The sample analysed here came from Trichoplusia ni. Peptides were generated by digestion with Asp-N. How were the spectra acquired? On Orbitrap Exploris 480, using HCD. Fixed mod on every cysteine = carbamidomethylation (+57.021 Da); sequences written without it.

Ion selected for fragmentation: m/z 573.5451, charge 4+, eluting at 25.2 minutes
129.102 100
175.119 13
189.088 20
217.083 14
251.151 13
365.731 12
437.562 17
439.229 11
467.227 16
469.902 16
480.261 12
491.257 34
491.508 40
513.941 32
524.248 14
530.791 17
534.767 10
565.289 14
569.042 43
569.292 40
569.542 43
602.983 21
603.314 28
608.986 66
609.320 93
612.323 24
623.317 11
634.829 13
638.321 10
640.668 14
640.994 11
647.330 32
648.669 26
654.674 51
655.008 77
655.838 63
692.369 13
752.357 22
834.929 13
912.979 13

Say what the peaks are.
- y1 +R, 175.119
- y5^2, 365.731
- y9^2, 530.791
- y10^2 +Y, 612.323
- y11^2 +S, 655.838
- y11^3, 437.562
- y12^3 +K, 480.261
- y13^3 +T, 513.941
- y14^2 +E, 834.929
- y16^2 +GV, 912.979
- y16^3, 608.986
- y17^3 +H, 654.674
- y18^3 +L, 692.369
- b2 +DT, 217.083
- b4 +LH, 467.227
- b5 +G, 524.248
- b6 +V, 623.317
- b7 +E, 752.357
- b9^2 +TK, 491.257
- b10^2 +S, 534.767
- y10-H2O^2, 603.314
- y11-NH3^2, 647.330
- a2, 189.088
- a4, 439.229
- precursor-H2O^4, 569.042
- precursor-NH3^4, 569.292
- int. LH, 251.151
- precursor-NH3^4 13C, 569.542
- y16^3 13C, 609.320
- y17^3 13C, 655.008

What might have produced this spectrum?
DTLHGVETKSYGSGERRRSR, very strong

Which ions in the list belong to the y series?
y1, y5, y9, y10, y11, y12, y13, y14, y16, y17 and y18.

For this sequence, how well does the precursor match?
theoretical_mz=573.5454; error=-0.6 ppm.

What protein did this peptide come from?
Cleavage and polyadenylation specificity factor subunit 6 (LOC113500207, A0A7E5W943), residues 585 to 604.